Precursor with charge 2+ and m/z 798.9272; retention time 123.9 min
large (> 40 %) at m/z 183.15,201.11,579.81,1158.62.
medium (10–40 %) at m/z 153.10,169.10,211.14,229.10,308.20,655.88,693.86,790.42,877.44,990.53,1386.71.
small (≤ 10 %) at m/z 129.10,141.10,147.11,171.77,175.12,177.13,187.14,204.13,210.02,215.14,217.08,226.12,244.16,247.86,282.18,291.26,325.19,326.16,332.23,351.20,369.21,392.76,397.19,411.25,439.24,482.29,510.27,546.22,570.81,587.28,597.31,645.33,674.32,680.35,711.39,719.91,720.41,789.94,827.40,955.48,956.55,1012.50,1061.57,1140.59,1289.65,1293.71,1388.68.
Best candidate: PIPMPALSPTMEKGK [near certain, 99%]
Modified residues: none | Calculated mass: 1595.8415 Da | Bonds covered: 10 of 14 | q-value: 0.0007 | Precursor neutral mass: 1595.840 Da | Termini: one end was not made by the enzyme | Stretches of unproven order: P1-I2, P9-E12
Fragment annotation: y1-18 (129.10); PA-28 internal (141.10); y1 (147.11); PA internal (169.10); a2 (183.15); PM-28 internal (201.11); y2 (204.13); b2 (211.14); PM internal (229.10); PAL internal (282.18); b3 (308.20); PMP internal (326.16); y3 (332.23); PALS internal (369.21); PMPA internal (397.19); a4 (411.25); b4 (439.24); PMPAL internal (510.27); y11-18^2 (570.81); y11^2 (579.81); PTMEK internal (587.28); PMPALS internal (597.31); y12^2 (645.33); y13^2 (693.86); b7 (720.41); y7 (790.42); y8 (877.44); y9 (990.53); y10 (1061.57); y11 (1158.62); y12 (1289.65); y13 (1386.71)

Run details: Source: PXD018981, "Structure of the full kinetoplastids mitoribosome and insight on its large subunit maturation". The study's record names Leishmania tarentolae and Trypanosoma cruzi cruzi. Digestion: trypsin. The mass spectrometer was Q Exactive.